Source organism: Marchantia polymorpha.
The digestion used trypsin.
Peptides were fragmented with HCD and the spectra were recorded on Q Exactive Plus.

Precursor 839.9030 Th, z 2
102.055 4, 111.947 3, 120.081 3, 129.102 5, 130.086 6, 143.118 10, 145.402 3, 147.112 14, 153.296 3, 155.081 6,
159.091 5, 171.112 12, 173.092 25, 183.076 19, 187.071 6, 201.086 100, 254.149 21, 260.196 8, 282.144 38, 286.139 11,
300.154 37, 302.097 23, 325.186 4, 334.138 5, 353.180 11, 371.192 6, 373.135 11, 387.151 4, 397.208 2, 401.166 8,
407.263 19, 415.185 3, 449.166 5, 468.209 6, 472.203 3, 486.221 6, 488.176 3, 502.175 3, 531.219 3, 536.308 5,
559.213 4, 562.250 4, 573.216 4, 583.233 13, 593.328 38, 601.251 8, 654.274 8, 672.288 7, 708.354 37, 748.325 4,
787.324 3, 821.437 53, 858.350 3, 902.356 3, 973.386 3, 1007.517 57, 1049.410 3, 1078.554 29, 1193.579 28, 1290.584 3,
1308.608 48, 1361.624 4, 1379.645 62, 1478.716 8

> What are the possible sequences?
EAVADDAWLDGEFIK
Posterior probability: 0.99

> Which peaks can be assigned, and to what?
102.06 a1+; 120.08 imm. F; 129.10 y1-H2O+; 130.09 y1-NH3+; 143.12 AV-CO internal; 147.11 y1+; 159.09 imm. W; 171.11 AV internal; 173.09 a2+; 183.08 b2-H2O+; 187.07 AD internal; 201.09 b2+; 260.20 y2+; 282.14 b3-H2O+; 286.14 VAD internal; 300.15 b3+; 302.10 ADD internal; 334.14 GEF internal; 353.18 b4-H2O+; 371.19 b4+; 373.14 ADDA internal; 401.17 VADD internal; 407.26 y3+; 449.17 DGEF internal; 468.21 b5-H2O+; 486.22 b5+; 488.18 DDAW internal; 536.31 y4+; 583.23 b6-H2O+; 593.33 y5+; 601.25 b6+; 654.27 b7-H2O+; 672.29 b7+; 708.35 y6+; 821.44 y7+; 1007.52 y8+; 1078.55 y9+; 1193.58 y10+; 1308.61 y11+; 1361.62 y12-H2O+; 1379.65 y12+; 1478.72 y13+

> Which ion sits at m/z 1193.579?
m/z 1193.579 is y10+: the last 10 residues (DAWLDGEFIK), charge 1+.

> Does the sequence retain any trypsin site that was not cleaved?
Count: 0.